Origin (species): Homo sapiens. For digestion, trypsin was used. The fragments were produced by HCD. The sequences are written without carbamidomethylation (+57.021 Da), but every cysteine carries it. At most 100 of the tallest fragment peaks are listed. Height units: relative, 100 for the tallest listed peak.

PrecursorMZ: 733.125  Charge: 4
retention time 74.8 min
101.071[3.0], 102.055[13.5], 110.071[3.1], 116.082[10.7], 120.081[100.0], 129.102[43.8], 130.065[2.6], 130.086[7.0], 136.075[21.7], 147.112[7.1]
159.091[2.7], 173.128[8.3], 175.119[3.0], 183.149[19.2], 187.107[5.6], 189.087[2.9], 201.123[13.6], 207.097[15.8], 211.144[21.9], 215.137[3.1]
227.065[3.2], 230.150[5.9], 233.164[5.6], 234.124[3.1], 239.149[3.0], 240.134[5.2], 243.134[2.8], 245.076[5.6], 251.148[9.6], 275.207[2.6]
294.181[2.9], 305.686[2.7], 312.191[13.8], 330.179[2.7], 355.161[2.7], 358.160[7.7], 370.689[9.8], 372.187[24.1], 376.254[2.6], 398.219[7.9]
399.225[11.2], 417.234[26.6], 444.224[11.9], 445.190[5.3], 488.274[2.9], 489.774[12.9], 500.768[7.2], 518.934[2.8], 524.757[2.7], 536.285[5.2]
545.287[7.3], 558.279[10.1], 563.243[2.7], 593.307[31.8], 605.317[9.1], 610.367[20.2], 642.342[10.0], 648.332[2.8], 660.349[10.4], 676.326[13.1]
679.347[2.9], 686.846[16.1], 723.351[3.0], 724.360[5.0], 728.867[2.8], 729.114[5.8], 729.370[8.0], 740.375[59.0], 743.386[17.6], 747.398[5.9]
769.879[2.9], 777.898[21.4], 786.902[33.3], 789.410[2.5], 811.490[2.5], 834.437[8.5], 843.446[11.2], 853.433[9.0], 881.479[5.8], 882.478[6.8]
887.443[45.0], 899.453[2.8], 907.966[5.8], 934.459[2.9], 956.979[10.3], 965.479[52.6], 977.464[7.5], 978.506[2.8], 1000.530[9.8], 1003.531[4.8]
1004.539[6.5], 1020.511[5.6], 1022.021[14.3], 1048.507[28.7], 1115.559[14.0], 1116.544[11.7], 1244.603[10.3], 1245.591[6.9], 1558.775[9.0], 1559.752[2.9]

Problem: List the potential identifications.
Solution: KQDPQVERDLYLSLEDLFFGCTKK [99%]

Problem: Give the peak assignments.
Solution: 101.071 (immonium Q); 102.055 (immonium E); 120.081 (b2-H2O++); 129.102 (y1-H2O); 130.086 (y1-NH3); 136.075 (immonium Y); 147.112 (y1); 173.128 (LS-CO internal); 201.123 (LS internal); 215.137 (LE-CO internal); 227.065 (ED-H2O internal); 230.150 (TK internal); 239.149 (b2-H2O); 240.134 (b2-NH3); 243.134 (LE internal); 245.076 (ED internal); 275.207 (y2); 355.161 (b3-NH3); 358.160 (LED internal); 370.689 (y6++); 372.187 (b3); 376.254 (y3); 444.224 (y7++); 445.190 (SLED internal); 500.768 (y8++); 536.285 (y4); 558.279 (y9++); 593.307 (y5); 605.317 (b10++); 679.347 (y11++); 686.846 (b11++); 723.351 (y6-NH3); 728.867 (precursor-NH3++++); 729.114 (precursor-NH3++++ M+1); 729.370 (precursor-NH3++++ M+2); 740.375 (y6); 743.386 (b12++); 777.898 (b13-H2O++); 786.902 (b13++); 834.437 (b14-H2O++); 843.446 (b14++); 853.433 (y21+++); 887.443 (y7); 899.453 (b15-NH3++); 907.966 (b15++); 934.459 (y23+++); 965.479 (b16++); 1000.530 (y8); 1022.021 (b17++); 1115.559 (y9); 1244.603 (y10)